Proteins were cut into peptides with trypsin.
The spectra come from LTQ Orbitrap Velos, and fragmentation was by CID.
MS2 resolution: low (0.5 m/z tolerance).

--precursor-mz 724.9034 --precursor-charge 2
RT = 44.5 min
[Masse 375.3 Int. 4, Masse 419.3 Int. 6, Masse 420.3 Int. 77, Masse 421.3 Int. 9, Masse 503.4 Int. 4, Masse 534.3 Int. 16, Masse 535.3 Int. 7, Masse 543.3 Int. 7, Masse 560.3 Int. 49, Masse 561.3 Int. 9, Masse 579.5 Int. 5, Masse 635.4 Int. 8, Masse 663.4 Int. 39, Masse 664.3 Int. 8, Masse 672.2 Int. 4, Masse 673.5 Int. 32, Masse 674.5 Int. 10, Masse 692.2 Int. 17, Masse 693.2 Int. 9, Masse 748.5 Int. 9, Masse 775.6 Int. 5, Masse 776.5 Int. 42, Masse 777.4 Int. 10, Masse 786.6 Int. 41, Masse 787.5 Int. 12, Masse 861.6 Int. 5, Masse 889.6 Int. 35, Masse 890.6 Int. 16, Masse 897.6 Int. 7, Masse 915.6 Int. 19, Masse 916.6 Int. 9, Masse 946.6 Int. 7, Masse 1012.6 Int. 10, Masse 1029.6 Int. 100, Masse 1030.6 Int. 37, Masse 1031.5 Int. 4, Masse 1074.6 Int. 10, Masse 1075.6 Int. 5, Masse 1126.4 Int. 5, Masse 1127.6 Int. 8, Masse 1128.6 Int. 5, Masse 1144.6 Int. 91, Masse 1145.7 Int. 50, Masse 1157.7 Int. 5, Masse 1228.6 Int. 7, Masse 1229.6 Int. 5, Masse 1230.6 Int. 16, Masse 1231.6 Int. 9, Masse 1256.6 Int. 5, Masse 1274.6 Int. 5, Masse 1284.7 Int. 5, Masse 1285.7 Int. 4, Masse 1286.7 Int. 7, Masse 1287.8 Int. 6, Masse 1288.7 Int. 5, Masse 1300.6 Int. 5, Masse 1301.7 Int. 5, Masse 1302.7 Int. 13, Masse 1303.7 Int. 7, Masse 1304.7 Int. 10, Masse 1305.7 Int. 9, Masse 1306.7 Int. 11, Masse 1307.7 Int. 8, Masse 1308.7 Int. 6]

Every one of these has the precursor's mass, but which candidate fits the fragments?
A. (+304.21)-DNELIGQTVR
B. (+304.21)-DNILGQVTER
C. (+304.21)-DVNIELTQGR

Selected: A, (+304.21)-DNELIGQTVR. Matched b and y ion counts: 15 for A, 6 for B and 3 for C.

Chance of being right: 0.99
Assignments: y3 +TVR 375.3 | y4 +Q 503.4 | y5 +G 560.3 | y6 +I 673.5 | y7 +L 786.6 | y8 +E 915.6 | y9 +N 1029.6 | b1 +(+304.21)-D 420.3 | b2 +N 534.3 | b3 +E 663.4 | b4 +L 776.5 | b5 +I 889.6 | b6 +G 946.6 | b7 +Q 1074.6 | b9 +TV 1274.6 | y5-NH3 543.3 | y8-H2O 897.6 | y9-NH3 1012.6 | b8-H2O 1157.7 | b9-H2O 1256.6 | a3 635.4 | a4 748.5 | a5 861.6 | b1 isotope 421.3 | b2 isotope 535.3 | y5 isotope 561.3 | b3 isotope 664.3 | y6 isotope 674.5 | b4 isotope 777.4 | y7 isotope 787.5 | b5 isotope 890.6 | y8 isotope 916.6 | y9 isotope 1030.6 | b7 isotope 1075.6